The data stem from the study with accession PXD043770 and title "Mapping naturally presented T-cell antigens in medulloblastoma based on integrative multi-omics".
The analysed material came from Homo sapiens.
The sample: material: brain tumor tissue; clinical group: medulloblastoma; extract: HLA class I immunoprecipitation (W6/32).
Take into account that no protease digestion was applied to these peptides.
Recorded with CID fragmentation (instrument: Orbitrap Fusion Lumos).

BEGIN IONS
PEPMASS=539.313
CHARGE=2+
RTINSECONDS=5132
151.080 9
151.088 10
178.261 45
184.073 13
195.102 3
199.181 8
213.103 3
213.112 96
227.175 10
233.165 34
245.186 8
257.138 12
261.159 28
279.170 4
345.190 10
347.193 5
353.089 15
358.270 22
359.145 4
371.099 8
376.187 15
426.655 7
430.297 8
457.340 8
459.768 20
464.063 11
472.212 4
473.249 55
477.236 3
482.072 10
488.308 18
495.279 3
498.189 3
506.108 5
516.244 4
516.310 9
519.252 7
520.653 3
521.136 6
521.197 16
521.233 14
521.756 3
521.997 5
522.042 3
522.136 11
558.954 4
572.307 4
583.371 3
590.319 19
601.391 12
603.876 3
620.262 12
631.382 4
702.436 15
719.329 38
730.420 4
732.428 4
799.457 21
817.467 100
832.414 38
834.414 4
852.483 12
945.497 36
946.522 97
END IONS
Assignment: FLDTLKDLI
Match confidence: 0.99
Chemical formula: C51H84N10O15
Share of listed intensity explained: 37%
Backbone bonds with an ion: 6 of 8
Taxon: Homo sapiens
Observed mass: 1076.611 Da
Order not fixed by the main ion series: F1-L2, K6-D7
Peaks accounted for: 817.467 y7; 946.522 b8; 233.165 a2; 261.159 b2; 799.457 y7-H2O; 590.319 b5; 488.308 y4; 376.187 b3; 702.436 y6; 601.391 y5; 227.175 y2-H2O; 245.186 y2; 572.307 b5-H2O; 477.236 b4